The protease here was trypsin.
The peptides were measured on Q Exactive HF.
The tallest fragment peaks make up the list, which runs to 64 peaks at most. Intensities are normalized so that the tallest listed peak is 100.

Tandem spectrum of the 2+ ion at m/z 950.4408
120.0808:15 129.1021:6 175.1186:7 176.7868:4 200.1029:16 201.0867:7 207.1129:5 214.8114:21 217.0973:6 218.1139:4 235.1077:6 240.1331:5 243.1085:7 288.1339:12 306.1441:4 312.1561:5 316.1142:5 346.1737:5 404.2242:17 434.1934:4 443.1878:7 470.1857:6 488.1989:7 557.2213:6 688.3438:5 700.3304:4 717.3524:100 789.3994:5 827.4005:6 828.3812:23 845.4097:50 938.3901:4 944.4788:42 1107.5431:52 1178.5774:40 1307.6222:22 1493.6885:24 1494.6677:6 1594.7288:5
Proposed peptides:
1. FSATGEEAYVQPTDTQR - 99%
Molecular formula: C81H122N22O31 | Matched intensity: 79% | Neutral mass: 1898.867 Da | Residues the ladder does not order: F1-S2, G5-E6, P12-D14, T15-Q16
Annotation:
- 175.1186: y1
- 404.2242: y3
- 717.3524: y6
- 845.4097: y7
- 944.4788: y8
- 1107.5431: y9
- 1178.5774: y10
- 1307.6222: y11
- 1493.6885: y13
- 1594.7288: y14
- 235.1077: b2
- 306.1441: b3
- 700.3304: y6-NH3
- 827.4005: y7-H2O
- 828.3812: y7-NH3
- 217.0973: b2-H2O
- 288.1339: b3-H2O
- 938.3901: b9-H2O
- 207.1129: a2
- 201.0867: int EA
- 316.1142: int GEE
- 120.0808: imm(F)